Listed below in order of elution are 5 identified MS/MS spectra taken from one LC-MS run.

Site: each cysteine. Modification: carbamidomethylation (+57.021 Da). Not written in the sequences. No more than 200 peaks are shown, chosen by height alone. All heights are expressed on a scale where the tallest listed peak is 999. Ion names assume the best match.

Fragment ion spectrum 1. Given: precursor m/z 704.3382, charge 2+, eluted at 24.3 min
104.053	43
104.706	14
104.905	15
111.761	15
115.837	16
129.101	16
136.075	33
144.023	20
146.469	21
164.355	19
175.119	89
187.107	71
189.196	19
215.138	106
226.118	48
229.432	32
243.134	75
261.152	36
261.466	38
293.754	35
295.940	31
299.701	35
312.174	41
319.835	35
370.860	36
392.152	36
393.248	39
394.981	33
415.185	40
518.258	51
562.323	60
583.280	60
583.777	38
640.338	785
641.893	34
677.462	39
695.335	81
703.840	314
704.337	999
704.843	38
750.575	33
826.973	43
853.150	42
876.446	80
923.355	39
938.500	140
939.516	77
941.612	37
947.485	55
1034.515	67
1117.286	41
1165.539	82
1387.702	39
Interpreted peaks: 175.119 y1 +R | 312.174 y2 +H | 562.323 y4 +HI | 876.446 y7 +AQD | 947.485 y8 +A | 1034.515 y9 +S | 1165.539 y10 +M | 583.280 y10^2 | 243.134 b2 +EL | 215.138 a2 | 695.335 parent-H2O^2 | 104.053 imm M | 583.777 y10^2+i
Possible identities: {"ELMSAAQDHIHR": "90%"}
Chemical formula: C58H94N20O19S

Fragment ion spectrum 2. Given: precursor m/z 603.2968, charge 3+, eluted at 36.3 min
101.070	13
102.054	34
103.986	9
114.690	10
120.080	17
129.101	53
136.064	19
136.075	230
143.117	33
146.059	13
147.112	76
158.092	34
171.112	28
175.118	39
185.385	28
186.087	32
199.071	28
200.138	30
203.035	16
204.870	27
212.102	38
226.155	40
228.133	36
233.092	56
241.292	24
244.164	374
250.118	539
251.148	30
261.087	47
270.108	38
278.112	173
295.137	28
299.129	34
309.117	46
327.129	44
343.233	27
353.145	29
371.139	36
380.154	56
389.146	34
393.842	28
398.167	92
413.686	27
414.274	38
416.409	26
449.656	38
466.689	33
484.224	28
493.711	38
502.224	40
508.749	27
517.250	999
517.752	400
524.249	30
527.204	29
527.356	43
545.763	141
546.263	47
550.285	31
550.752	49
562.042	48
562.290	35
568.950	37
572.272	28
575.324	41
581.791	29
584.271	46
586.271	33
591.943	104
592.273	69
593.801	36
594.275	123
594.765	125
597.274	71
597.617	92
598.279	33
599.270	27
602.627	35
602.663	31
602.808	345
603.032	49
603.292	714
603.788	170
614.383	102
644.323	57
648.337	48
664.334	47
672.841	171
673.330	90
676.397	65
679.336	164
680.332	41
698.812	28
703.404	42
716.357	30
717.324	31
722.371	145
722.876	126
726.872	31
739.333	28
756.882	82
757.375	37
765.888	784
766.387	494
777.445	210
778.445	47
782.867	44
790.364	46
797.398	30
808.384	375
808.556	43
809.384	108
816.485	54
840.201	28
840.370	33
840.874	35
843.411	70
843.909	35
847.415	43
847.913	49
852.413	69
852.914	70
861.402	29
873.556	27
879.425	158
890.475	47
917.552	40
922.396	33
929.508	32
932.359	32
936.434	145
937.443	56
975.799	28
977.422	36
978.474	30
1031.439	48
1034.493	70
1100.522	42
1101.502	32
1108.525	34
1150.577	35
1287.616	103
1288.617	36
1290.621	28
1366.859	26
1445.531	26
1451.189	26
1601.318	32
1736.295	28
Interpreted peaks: 147.112 y1 +K | 244.164 y2 +P | 343.233 y3 +V | 414.274 y4 +A | 527.356 y5 +I | 614.383 y6 +S | 777.445 y7 +Y | 1150.577 y10 +NCV | 644.323 y11^2 +H | 672.841 y12^2 +G | 722.371 y13^2 +V | 765.888 y14^2 +S | 847.415 y15^2 +Y | 278.112 b2 +NY | 932.359 b8 | 466.689 b8^2 | 1031.439 b9 +V | 782.867 b14^2 | 129.101 y1-H2O | 226.155 y2-H2O | 664.334 y12-NH3^2 | 756.882 y14-H2O^2 | 261.087 b2-NH3 | 250.118 a2 | 597.617 parent-NH3^3 | 603.292 parent^3 | 136.075 imm Y | 722.876 y13^2+i | 766.387 y14^2+i | 778.445 y7+i | 847.913 y15^2+i
Possible identities: {"NYSVGHNCVYSIAVPK": "99%"}
Chemical formula: C80H122N22O24S

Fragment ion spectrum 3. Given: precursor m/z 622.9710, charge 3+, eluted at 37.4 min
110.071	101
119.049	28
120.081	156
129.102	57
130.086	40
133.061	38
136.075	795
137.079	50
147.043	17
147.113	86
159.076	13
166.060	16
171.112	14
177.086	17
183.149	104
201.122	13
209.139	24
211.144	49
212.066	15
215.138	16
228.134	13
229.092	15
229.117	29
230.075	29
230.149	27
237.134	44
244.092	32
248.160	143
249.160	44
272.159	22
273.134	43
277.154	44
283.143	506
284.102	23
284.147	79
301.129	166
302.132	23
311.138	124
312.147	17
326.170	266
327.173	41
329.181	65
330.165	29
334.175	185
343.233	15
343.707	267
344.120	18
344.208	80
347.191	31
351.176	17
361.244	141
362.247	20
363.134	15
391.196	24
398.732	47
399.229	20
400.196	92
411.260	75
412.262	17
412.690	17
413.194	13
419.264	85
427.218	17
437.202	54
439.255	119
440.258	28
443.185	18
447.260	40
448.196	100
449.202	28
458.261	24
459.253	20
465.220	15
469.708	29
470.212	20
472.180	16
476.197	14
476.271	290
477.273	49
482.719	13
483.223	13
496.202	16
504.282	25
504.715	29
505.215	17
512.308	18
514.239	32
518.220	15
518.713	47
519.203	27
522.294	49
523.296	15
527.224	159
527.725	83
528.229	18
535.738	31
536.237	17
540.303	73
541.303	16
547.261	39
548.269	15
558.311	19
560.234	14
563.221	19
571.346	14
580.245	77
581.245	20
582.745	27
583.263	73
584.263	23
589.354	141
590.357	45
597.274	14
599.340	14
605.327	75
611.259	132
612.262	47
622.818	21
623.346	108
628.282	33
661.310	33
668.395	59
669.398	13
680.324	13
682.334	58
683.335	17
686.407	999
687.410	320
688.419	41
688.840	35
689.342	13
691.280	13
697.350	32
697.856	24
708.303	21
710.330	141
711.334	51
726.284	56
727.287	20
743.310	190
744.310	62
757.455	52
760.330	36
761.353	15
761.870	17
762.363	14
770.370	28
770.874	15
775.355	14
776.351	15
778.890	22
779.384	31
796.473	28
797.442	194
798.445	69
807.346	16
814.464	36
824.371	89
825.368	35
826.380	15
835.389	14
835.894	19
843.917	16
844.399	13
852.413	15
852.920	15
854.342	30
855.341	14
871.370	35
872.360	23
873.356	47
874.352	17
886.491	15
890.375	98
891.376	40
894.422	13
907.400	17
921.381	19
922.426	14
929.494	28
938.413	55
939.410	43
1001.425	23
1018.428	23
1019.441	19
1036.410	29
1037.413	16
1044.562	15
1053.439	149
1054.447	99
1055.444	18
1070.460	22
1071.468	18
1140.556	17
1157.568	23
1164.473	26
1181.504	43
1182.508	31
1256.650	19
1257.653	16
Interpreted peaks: 147.113 y1 +K | 248.160 y2 +T | 361.244 y3 +L | 476.271 y4 +D | 589.354 y5 +I | 686.407 y6 +P | 343.707 y6^2 | 814.464 y7 +Q | 929.494 y8 +D | 1157.568 y10 +NN | 1256.650 y11 +V | 697.350 y12^2 +H | 778.890 y13^2 +Y | 852.413 y14^2 +F | 311.138 b2 +YF | 611.259 b4 +YH | 710.330 b5 +V | 824.371 b6 +N | 412.690 b6^2 | 938.413 b7 +N | 469.708 b7^2 | 1053.439 b8 +D | 527.224 b8^2 | 1181.504 b9 +Q | 129.102 y1-H2O | 130.086 y1-NH3 | 230.149 y2-H2O | 343.233 y3-H2O | 458.261 y4-H2O | 571.346 y5-H2O | 668.395 y6-H2O | 797.442 y7-NH3 | 398.732 y7-H2O^2 | 1140.556 y10-NH3 | 688.840 y12-NH3^2 | 770.370 y13-NH3^2 | 807.346 b6-NH3 | 921.381 b7-NH3 | 1036.410 b8-NH3 | 518.220 b8-H2O^2 | 518.713 b8-NH3^2 | 1164.473 b9-NH3 | 582.745 b9-NH3^2 | 283.143 a2 | 583.263 a4 | 682.334 a5 | 183.149 internal PI-CO | 201.122 internal ID-CO | 209.139 internal HV-CO | 211.144 internal PI | 215.138 internal LT | 229.092 internal NN | 229.117 internal ID | 230.075 internal ND | 237.134 internal HV | 244.092 internal DQ | 273.134 internal YH-CO | 301.129 internal YH | 326.170 internal PID | 330.165 internal DLT | 344.120 internal NND | 351.176 internal HVN | 400.196 internal YHV | 439.255 internal PIDL | 443.185 internal VNND | 448.196 internal FYH | 465.220 internal HVNN | 472.180 internal NNDQ | 514.239 internal YHVN | 540.303 internal PIDLT | 110.071 imm H | 120.081 imm F | 136.075 imm Y | 137.079 imm Y+i | 284.147 a2+i | 302.132 internal YH+i | 327.173 internal PID+i | 344.208 y6^2+i | 362.247 y3+i | 413.194 b6^2+i | 440.258 internal PIDL+i | 449.202 internal FYH+i | 470.212 b7^2+i | 477.273 y4+i | 527.725 b8^2+i | 528.229 b8^2+2i | 541.303 internal PIDLT+i | 584.263 a4+i | 590.357 y5+i | 612.262 b4+i | 669.398 y6-H2O+i | 683.335 a5+i | 687.410 y6+i | 688.419 y6+2i | 689.342 y12-NH3^2+i | 697.856 y12^2+i | 711.334 b5+i | 770.874 y13-NH3^2+i | 798.445 y7-NH3+i | 825.368 b6+i | 852.920 y14^2+i | 939.410 b7+i | 1037.413 b8-NH3+i | 1054.447 b8+i | 1055.444 b8+2i | 1182.508 b9+i | 1257.653 y11+i
Possible identities: {"YFYHVNNDQPIDLTK": "99%"}
Chemical formula: C86H123N21O26

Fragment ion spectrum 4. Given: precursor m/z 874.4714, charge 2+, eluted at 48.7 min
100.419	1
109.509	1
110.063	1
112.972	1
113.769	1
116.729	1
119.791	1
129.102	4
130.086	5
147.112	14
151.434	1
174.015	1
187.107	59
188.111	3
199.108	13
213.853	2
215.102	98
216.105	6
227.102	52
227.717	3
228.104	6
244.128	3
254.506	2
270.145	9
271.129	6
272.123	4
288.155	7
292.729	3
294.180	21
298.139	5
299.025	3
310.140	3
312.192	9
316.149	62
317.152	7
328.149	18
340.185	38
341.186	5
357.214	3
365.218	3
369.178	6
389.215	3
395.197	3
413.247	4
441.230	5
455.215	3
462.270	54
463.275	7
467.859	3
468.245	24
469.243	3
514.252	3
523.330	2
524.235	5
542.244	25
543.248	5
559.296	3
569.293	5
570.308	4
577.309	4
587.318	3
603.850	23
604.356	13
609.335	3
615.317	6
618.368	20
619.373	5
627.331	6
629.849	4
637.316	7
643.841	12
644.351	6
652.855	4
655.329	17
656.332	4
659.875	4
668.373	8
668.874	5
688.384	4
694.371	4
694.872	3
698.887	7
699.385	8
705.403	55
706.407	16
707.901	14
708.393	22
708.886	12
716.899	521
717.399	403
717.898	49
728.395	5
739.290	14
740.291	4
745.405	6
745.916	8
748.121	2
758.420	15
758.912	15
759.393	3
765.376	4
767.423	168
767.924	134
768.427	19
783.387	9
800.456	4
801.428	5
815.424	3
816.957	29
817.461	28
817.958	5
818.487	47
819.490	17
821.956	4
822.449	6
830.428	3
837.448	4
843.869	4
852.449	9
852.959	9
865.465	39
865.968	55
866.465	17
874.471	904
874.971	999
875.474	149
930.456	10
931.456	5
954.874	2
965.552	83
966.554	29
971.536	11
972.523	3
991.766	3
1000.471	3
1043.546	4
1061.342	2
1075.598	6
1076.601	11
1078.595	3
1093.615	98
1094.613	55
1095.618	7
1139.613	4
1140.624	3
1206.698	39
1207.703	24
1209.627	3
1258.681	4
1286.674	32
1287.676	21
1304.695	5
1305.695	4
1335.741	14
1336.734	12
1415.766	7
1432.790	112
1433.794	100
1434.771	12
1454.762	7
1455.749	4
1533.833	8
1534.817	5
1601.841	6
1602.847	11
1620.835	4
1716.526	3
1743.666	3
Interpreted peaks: 147.112 y1 +K | 294.180 y2 +F | 365.218 y3 +A | 462.270 y4 +P | 618.368 y5 +R | 705.403 y6 +S | 818.487 y7 +L | 965.552 y8 +F | 1093.615 y9 +Q | 1206.698 y10 +I | 603.850 y10^2 | 1335.741 y11 +E | 668.373 y11^2 | 1432.790 y12 +P | 716.899 y12^2 | 1533.833 y13 +T | 767.423 y13^2 | 816.957 y14^2 +V | 215.102 b2 +DV | 316.149 b3 +T | 542.244 b5 +PE | 655.329 b6 +I | 783.387 b7 +Q | 930.456 b8 +F | 1043.546 b9 +L | 1286.674 b11 +SR | 643.841 b11^2 | 1454.762 b13 +PA | 1601.841 b14 +F | 129.102 y1-H2O | 130.086 y1-NH3 | 1075.598 y9-H2O | 1415.766 y12-NH3 | 707.901 y12-H2O^2 | 708.393 y12-NH3^2 | 758.420 y13-H2O^2 | 758.912 y13-NH3^2 | 298.139 b3-H2O | 524.235 b5-H2O | 637.316 b6-H2O | 765.376 b7-H2O | 187.107 a2 | 288.155 a3 | 514.252 a5 | 627.331 a6 | 1258.681 a11 | 865.465 parent-H2O^2 | 874.471 parent^2 | 199.108 internal TP | 227.102 internal PE | 310.140 internal TPE-H2O | 328.149 internal TPE | 340.185 internal PEI | 389.215 internal IQF | 441.230 internal TPEI | 468.245 internal PEIQ | 728.395 internal PEIQFL | 188.111 a2+i | 216.105 b2+i | 228.104 internal PE+i | 317.152 b3+i | 341.186 internal PEI+i | 463.275 y4+i | 469.243 internal PEIQ+i | 543.248 b5+i | 604.356 y10^2+i | 619.373 y5+i | 656.332 b6+i | 668.874 y11^2+i | 706.407 y6+i | 717.399 y12^2+i | 717.898 y12^2+2i | 767.924 y13^2+i | 768.427 y13^2+2i | 817.461 y14^2+i | 817.958 y14^2+2i | 819.490 y7+i | 865.968 parent-H2O^2+i | 866.465 parent-H2O^2+2i | 874.971 parent^2+i | 875.474 parent^2+2i | 931.456 b8+i | 966.554 y8+i | 1094.613 y9+i | 1095.618 y9+2i | 1207.703 y10+i | 1287.676 b11+i | 1336.734 y11+i | 1433.794 y12+i | 1602.847 b14+i
Possible identities: {"DVTPEIQFLSRPAFK": "99%"}
Chemical formula: C81H126N20O23

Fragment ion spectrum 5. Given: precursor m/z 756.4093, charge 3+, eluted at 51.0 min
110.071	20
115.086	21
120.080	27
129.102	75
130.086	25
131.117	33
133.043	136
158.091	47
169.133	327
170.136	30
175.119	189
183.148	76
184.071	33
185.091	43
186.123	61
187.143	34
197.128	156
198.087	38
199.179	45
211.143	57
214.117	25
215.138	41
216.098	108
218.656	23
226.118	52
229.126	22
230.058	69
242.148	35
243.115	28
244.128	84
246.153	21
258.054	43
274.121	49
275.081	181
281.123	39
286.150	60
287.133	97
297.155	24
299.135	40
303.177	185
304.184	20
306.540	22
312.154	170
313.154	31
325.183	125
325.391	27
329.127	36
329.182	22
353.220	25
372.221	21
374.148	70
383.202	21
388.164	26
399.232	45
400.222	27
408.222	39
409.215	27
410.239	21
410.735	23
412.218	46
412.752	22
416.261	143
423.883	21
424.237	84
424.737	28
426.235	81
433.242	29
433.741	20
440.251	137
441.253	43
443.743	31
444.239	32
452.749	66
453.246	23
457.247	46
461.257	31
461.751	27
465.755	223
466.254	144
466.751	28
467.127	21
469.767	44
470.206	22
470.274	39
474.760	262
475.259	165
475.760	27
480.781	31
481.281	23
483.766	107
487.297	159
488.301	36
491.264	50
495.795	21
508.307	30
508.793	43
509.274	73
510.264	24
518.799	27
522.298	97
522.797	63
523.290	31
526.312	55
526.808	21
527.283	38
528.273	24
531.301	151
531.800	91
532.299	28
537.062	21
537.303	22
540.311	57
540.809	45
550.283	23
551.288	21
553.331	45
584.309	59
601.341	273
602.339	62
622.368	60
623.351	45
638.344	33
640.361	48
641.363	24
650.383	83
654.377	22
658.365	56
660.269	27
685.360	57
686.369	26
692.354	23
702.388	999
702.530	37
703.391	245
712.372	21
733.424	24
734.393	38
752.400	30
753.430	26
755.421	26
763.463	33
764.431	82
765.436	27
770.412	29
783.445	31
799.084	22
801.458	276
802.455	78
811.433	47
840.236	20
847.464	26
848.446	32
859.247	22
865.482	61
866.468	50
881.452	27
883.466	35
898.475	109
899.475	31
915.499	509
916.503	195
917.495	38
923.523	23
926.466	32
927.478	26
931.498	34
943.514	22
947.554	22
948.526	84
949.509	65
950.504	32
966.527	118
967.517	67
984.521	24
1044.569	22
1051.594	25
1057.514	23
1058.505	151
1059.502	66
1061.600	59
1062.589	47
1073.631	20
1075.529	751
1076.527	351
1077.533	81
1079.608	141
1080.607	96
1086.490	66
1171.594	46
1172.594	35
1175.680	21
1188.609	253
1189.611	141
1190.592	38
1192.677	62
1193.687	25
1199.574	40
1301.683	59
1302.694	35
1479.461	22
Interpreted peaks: 175.119 y1 +R | 246.153 y2 +A | 303.177 y3 +G | 416.261 y4 +L | 487.297 y5 +A | 601.341 y6 +N | 702.388 y7 +T | 801.458 y8 +V | 915.499 y9 +N | 1075.529 y10 +C | 1188.609 y11 +I | 1301.683 y12 +L | 752.400 y14^2 +TT | 197.128 b2 +PV | 312.154 b3 +D | 440.251 b4 +K | 537.303 b5 +P | 650.383 b6 +I | 764.431 b7 +N | 865.482 b8 +T | 433.242 b8^2 | 966.527 b9 +T | 483.766 b9^2 | 1079.608 b10 +L | 540.311 b10^2 | 158.091 y1-NH3 | 229.126 y2-NH3 | 286.150 y3-NH3 | 399.232 y4-NH3 | 584.309 y6-NH3 | 685.360 y7-NH3 | 783.445 y8-H2O | 898.475 y9-NH3 | 1057.514 y10-H2O | 1058.505 y10-NH3 | 1171.594 y11-NH3 | 847.464 b8-H2O | 848.446 b8-NH3 | 424.237 b8-H2O^2 | 949.509 b9-NH3 | 474.760 b9-H2O^2 | 1061.600 b10-H2O | 1062.589 b10-NH3 | 531.301 b10-H2O^2 | 169.133 a2 | 183.148 internal PI-CO | 186.123 internal NV-CO | 187.143 internal TL-CO | 198.087 internal NT-H2O | 211.143 internal PI | 214.117 internal NV | 215.138 internal TL | 216.098 internal NT | 242.148 internal ALG | 244.128 internal DK | 274.121 internal IC | 275.081 internal CN | 287.133 internal TNA | 329.182 internal INT | 374.148 internal CNV | 388.164 internal ICN | 426.235 internal PINT | 527.283 internal PINTT | 640.361 internal PINTTL | 133.043 imm C(cam) | 170.136 a2+i | 424.737 b8-H2O^2+i | 433.741 b8^2+i | 441.253 b4+i | 475.259 b9-H2O^2+i | 475.760 b9-H2O^2+2i | 488.301 y5+i | 531.800 b10-H2O^2+i | 532.299 b10-H2O^2+2i | 540.809 b10^2+i | 602.339 y6+i | 641.363 internal PINTTL+i | 686.369 y7-NH3+i | 703.391 y7+i | 765.436 b7+i | 802.455 y8+i | 899.475 y9-NH3+i | 916.503 y9+i | 950.504 b9-NH3+i | 1059.502 y10-NH3+i | 1076.527 y10+i | 1077.533 y10+2i | 1080.607 b10+i | 1172.594 y11-NH3+i | 1189.611 y11+i | 1302.694 y12+i
Possible identities: {"PVDKPINTTLICNVTNALGAR": "99%"}
Chemical formula: C97H167N29O31S

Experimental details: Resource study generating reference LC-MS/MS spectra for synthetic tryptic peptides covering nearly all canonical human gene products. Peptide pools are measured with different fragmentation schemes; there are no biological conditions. Conditions of this sample: run type: standard. Fragmentation was done with HCD. These are synthetic peptides, not a digest.